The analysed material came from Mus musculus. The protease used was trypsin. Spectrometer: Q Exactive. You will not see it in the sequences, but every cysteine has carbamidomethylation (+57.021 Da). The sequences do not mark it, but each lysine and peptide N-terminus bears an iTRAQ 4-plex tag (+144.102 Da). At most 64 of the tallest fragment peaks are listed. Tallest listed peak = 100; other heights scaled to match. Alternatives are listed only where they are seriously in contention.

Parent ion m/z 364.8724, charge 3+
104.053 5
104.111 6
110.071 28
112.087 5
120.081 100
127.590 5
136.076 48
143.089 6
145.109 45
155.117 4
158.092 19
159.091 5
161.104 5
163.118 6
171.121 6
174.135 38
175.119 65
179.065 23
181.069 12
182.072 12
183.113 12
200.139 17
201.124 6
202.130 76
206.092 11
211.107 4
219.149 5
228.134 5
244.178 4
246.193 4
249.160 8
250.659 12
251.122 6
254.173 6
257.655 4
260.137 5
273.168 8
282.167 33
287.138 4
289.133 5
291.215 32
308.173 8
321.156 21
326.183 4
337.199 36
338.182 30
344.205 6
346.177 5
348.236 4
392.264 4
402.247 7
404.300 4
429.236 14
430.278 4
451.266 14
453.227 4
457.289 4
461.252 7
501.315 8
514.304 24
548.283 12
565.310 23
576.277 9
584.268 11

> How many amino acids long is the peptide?
7 residues in total.

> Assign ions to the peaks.
y1 at 175.12; y2 at 338.18; y3 at 451.27; y4 at 565.31; b1 at 282.17; b2 at 429.24; y1-NH3 at 158.09; y2-NH3 at 321.16; y4-NH3 at 548.28; a1 at 254.17; internal-NL-CO at 200.14; internal-NL at 228.13; immonium H at 110.07; immonium R-NH3 at 112.09; immonium F at 120.08; immonium Y at 136.08; cleaved tag at 145.11

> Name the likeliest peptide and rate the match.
{"HFVNLYR": "99%"}

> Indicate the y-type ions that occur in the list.
y1, y2, y3 and y4.

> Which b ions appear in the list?
b1 and b2.

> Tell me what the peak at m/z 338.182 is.
m/z 338.182 is assigned as y2, that is, the last 2 residues (YR), charge 1+.